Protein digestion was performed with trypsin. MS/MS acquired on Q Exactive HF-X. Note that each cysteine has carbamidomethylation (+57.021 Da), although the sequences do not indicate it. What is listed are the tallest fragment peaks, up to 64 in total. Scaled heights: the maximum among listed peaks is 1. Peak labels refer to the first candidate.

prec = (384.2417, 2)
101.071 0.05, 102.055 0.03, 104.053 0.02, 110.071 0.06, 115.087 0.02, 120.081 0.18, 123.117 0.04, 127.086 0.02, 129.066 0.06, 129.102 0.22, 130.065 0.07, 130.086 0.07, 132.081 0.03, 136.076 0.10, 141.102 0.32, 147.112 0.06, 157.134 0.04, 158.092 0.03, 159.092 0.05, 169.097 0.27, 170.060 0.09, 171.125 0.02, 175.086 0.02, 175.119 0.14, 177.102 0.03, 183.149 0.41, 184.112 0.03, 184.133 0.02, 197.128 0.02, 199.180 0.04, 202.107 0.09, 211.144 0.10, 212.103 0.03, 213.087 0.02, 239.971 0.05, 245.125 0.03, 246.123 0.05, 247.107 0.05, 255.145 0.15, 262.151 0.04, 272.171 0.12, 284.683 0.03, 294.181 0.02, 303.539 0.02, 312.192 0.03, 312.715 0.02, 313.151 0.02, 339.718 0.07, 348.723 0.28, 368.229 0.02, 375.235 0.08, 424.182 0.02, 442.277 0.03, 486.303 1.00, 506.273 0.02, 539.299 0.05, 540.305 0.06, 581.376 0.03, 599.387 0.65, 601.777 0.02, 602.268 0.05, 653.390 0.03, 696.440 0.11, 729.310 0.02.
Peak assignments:
- a2, 141.10
- y1-NH3, 158.09
- b2, 169.10
- y1, 175.12
- internal PI-CO, 183.15
- internal PI, 211.14
- y2-NH3, 255.15
- y2, 272.17
- internal PIT-H2O, 294.18
- internal PIT, 312.19
- y6-H2O++, 339.72
- y6++, 348.72
- y3-NH3, 368.23
- precursor-H2O++, 375.24
- y4, 486.30
- y5-H2O, 581.38
- y5, 599.39
- y6, 696.44
Assignment: APITLPR
Match confidence: confident, 99%
Modifications: none | Elemental formula: C35H62N10O9 | Precursor mass error: -1.7 ppm | Intensity explained: 65% | Bond coverage: 5 of 6